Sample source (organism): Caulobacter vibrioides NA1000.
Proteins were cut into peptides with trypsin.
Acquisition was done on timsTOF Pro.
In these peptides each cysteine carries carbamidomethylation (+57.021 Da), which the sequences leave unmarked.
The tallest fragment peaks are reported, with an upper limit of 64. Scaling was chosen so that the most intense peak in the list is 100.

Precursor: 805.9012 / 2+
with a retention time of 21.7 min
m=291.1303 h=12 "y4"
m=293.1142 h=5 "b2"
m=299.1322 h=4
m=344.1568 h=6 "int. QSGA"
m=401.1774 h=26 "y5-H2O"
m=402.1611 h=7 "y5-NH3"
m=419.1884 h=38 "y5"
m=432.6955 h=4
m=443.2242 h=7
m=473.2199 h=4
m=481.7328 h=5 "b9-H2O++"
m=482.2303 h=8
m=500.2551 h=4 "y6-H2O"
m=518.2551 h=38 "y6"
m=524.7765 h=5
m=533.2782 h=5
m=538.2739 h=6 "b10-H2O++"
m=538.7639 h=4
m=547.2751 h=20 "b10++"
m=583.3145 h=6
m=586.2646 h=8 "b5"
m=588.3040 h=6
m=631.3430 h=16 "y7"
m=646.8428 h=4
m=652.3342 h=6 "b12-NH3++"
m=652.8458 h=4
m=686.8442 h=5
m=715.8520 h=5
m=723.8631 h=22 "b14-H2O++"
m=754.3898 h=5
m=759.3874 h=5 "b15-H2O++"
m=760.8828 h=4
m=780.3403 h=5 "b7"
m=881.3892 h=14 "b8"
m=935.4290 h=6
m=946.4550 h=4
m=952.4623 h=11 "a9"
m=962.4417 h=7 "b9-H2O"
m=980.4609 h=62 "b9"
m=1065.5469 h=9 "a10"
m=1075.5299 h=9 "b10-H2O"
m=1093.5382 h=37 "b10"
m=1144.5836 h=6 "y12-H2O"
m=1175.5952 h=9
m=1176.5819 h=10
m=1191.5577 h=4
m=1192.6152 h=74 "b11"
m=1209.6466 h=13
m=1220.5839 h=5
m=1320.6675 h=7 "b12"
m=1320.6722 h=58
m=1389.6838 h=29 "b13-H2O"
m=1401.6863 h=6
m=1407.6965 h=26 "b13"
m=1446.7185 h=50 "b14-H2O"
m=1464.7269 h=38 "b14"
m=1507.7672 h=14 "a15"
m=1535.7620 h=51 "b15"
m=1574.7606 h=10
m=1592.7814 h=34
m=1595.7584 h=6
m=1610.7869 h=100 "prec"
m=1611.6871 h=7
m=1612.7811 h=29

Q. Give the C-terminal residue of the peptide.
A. G, that is, glycine.

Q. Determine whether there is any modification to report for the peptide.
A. No.

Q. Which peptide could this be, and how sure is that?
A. EYVGHGHTVIVQSGAG, 0.99